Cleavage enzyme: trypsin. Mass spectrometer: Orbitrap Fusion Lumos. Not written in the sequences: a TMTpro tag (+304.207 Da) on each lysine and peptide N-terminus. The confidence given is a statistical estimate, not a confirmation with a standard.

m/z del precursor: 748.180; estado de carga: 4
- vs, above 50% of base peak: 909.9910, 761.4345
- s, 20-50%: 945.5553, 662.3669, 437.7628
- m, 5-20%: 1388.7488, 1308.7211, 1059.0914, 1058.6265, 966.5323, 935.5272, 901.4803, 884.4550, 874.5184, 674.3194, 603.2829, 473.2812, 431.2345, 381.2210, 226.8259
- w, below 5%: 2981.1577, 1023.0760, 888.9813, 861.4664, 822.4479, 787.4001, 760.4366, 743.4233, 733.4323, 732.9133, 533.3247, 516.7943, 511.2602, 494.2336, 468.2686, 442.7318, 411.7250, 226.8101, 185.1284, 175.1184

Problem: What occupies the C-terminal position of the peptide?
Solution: That is arginine (R).

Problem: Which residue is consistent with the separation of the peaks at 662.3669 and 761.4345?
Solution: Gap of 99.0676 observed, consistent with residue mass 99.0684 for valine (V).

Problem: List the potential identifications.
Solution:
#1 LDEVIALLPGAERPTILPLAGDQQR, probability 0.99

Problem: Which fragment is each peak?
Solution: y1 175.1184; IA internal 185.1284; y3 431.2345; y8²⁺ 442.7318; PGAER internal 511.2602; b2 533.3247; y5 603.2829; b3 662.3669; y6 674.3194; y13²⁺ 732.9133; b4-H2O 743.4233; b4 761.4345; y7 787.4001; y16²⁺ 861.4664; b5 874.5184; y8 884.4550; y17-NH3²⁺ 901.4803; y17²⁺ 909.9910; b6 945.5553; y18²⁺ 966.5323; y19²⁺ 1023.0760; y12 1308.7211